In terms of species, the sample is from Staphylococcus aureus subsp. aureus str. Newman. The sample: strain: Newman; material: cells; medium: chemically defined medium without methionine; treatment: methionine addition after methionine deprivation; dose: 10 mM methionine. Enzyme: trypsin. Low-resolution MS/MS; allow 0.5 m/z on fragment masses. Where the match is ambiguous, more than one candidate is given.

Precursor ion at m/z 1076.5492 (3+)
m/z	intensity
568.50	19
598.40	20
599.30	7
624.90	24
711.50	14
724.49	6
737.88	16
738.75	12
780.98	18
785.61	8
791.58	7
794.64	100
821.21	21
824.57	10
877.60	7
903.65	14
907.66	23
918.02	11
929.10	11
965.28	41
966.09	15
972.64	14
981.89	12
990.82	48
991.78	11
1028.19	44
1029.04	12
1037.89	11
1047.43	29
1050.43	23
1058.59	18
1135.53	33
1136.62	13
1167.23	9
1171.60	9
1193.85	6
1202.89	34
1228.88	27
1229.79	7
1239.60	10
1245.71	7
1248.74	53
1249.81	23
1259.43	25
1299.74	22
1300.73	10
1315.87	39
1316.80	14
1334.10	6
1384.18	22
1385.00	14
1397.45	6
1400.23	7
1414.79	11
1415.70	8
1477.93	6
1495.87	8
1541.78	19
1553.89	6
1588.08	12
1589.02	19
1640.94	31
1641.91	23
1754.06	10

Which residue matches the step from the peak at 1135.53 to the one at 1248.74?
Peak-to-peak difference 113.21; matches leucine or isoleucine (L/I), residue mass 113.08.

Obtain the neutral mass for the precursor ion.
In daltons, 3226.626, from (m/z − 1.00728) × 3.

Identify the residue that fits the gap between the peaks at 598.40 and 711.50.
The step is 113.10; leucine or isoleucine (L/I) has residue mass 113.08 and matches it.

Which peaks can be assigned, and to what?
m/z 598.40: y(5)
m/z 711.50: y(6)
m/z 824.57: y(7)
m/z 1171.60: y(10)
m/z 1228.88: y(11)
m/z 1299.74: y(12)
m/z 1414.79: y(13)
m/z 1640.94: y(15)
m/z 821.21: y(15)++
m/z 1754.06: y(16)
m/z 877.60: y(16)++
m/z 990.82: y(18)++
m/z 1047.43: y(19)++
m/z 1239.60: y(22)++
m/z 1135.53: b(9)
m/z 568.50: b(9)++
m/z 1248.74: b(10)
m/z 624.90: b(10)++
m/z 737.88: b(12)++
m/z 1588.08: b(13)
m/z 794.64: b(13)++
m/z 965.28: b(16)++
m/z 1202.89: b(21)++
m/z 1259.43: b(22)++
m/z 1315.87: b(23)++
m/z 1384.18: b(24)++
m/z 1028.19: b(27)+++
m/z 1193.85: b(21)-H2O++
m/z 907.66: b(7) or b(15)++
m/z 599.30: y(5) 13C
m/z 1136.62: b(9) 13C
m/z 1229.79: y(11) 13C
m/z 1249.81: b(10) 13C
m/z 1300.73: y(12) 13C
m/z 1415.70: y(13) 13C
m/z 1641.91: y(15) 13C

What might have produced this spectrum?
KLEHQDRIDIPELPEDAGSFLIIHQGEQ (0.99)

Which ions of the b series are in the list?
b9, b10, b12, b13, b16, b21, b22, b23, b24 and b27.

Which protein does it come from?
RNA binding protein involved in ribosome maturation (rapA, A0A7I0YLW8), residues 51 to 78; the same sequence is also encoded elsewhere (other genes: 1).

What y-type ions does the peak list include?
y5, y6, y7, y10, y11, y12, y13, y15, y16, y18, y19 and y22.